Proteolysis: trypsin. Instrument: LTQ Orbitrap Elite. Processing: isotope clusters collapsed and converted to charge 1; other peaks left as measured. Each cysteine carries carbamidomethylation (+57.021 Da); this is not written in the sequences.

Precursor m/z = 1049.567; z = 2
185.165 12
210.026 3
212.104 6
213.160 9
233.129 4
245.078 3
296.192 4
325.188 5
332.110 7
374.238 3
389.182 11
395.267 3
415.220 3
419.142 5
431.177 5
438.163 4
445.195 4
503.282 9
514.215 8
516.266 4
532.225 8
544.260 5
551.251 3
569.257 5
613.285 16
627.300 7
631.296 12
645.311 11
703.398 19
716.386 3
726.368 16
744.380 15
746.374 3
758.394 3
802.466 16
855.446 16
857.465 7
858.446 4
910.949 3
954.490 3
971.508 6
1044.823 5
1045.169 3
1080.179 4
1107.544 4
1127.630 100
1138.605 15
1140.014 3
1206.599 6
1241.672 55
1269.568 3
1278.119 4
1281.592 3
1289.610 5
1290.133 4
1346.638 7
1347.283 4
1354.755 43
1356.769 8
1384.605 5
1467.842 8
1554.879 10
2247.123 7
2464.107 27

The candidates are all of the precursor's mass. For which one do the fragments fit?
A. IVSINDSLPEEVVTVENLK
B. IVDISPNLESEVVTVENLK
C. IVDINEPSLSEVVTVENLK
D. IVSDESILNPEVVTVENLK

Answer: D, IVSDESILNPEVVTVENLK.

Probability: 0.99
Fragment ions:
185.17  a2
212.10  internal NP
213.16  b2
245.08  internal DE
325.19  internal LNP
332.11  internal SDE
374.24  y3
415.22  b4
419.14  internal SDES
431.18  internal VSDE
445.20  internal DESI
503.28  y4
516.27  a5
544.26  b5
613.29  b6-H2O
631.30  b6
703.40  y6
716.39  a7
726.37  b7-H2O
744.38  b7
802.47  y7
857.47  b8
971.51  b9
1127.63  y10
1241.67  y11
1354.76  y12
1467.84  y13
1554.88  y14